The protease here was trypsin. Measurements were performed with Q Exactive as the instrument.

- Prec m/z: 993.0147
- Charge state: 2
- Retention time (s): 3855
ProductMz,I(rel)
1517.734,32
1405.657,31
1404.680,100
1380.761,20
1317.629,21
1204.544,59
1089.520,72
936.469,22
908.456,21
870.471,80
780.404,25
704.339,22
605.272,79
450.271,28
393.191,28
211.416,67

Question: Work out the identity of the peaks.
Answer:
393.191  y3 +SMR
605.272  y5 +PD
704.339  y6 +V
1089.520  y9 +HTF
1204.544  y10 +D
1317.629  y11 +I
1404.680  y12 +S
1517.734  y13 +I
936.469  y17 2+
1380.761  b13
450.271  b5-H2O

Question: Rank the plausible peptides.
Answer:
  LGPSLISIDHTFVPDSMR (confidence 99%)

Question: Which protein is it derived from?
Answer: N-acetyltransferase domain-containing protein (BruAb1_1581, Q57BS8), residues 34 to 51.

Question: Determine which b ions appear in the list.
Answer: b13.